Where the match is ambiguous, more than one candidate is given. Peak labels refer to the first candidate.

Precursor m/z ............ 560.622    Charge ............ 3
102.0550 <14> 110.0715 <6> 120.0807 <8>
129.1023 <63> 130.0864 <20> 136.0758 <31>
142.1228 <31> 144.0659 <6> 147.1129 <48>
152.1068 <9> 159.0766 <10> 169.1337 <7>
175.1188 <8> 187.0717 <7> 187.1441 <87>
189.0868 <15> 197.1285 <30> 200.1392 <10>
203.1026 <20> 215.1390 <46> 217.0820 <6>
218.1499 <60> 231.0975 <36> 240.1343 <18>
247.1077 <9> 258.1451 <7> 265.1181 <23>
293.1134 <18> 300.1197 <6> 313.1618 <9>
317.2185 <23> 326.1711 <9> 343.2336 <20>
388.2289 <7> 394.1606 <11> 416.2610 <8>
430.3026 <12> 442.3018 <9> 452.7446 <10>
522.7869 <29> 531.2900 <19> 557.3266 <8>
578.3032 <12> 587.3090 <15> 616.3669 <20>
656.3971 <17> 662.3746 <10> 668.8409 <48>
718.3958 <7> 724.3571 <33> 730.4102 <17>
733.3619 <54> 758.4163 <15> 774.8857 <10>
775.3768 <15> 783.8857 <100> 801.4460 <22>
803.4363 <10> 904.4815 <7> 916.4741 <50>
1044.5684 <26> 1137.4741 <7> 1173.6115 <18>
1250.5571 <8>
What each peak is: 147.1129 = y1+; 218.1499 = y2+; 317.2185 = y3+; 430.3026 = y4+; 616.3669 = y6+; 730.4102 = y7+; 801.4460 = y8+; 916.4741 = y9+; 1044.5684 = y10+; 522.7869 = y10++; 1173.6115 = y11+; 587.3090 = y11++; 668.8409 = y12++; 733.3619 = y13++; 783.8857 = y14++; 215.1390 = b2+; 1250.5571 = b11+; 129.1023 = y1-H2O+; 130.0864 = y1-NH3+; 200.1392 = y2-H2O+; 578.3032 = y11-H2O++; 724.3571 = y13-H2O++; 774.8857 = y14-H2O++; 775.3768 = y14-NH3++; 197.1285 = b2-H2O+; 326.1711 = b3-H2O+; 187.1441 = a2+; 159.0766 = internal DA-CO; 187.0717 = internal DA; 203.1026 = internal TE-CO; 231.0975 = internal TE; 240.1343 = internal EK-H2O; 258.1451 = internal EK; 265.1181 = internal EY-CO; 293.1134 = internal EY; 394.1606 = internal TEY; 102.0550 = immonium E; 136.0758 = immonium Y
Rank 1: ITEYEKDANGELVAK
Estimated probability: 99%
Could also be: none close
Chemical formula: C73H118N18O27
Bond coverage: 13 of 14
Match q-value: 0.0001
Order not fixed by the main ion series: G10-E11

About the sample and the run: The sample was digested using trypsin. Instrument = Orbitrap Exploris 480; fragmentation = HCD.